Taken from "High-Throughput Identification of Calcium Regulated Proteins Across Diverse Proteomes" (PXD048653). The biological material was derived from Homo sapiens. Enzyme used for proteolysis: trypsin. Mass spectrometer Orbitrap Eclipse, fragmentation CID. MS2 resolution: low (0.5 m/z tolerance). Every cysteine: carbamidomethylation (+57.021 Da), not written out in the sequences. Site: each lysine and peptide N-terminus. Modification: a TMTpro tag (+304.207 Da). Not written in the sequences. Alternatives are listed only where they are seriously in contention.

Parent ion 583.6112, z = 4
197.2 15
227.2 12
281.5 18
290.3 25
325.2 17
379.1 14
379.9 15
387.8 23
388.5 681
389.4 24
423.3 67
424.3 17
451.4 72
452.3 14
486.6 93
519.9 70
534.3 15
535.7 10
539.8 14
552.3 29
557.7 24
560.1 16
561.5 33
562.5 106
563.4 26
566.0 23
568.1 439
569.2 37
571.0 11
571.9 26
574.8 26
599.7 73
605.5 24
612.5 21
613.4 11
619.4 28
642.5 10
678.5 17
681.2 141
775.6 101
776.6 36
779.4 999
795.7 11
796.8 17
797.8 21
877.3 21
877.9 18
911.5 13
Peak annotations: 779.4 (b10(2+)) | 388.5 (y4(2+)) | 568.1 (b6(2+)) | 681.2 (b8(2+)) | 562.5 (y2-NH3) | 775.6 (y4) | 486.6 (y6(2+)) | 599.7 (y8(2+)) | 451.4 (y1) | 776.6 (y4 isotope) | 561.5 (y2-H2O) | 563.4 (y2-NH3 isotope) | 290.3 (y2(2+)) | 605.5 (b4) | 877.3 (b12(2+)) | 452.3 (y1 isotope)
Peptide: ASAAPKPEPVPVQK (0.99)
Modified residues: only the fixed ones | Elemental formula: C88[13C]21H182N20[15N]6O28 | Calculated mass: 2330.4144 Da | Mass error: +0.6 ppm | Backbone bonds with an ion: 6 of 13 | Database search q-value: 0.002 | Observed mass: 2330.416 Da | Order taken from the database: A1-A4, P5-K6, P7-E8, P9-V10, P11-V12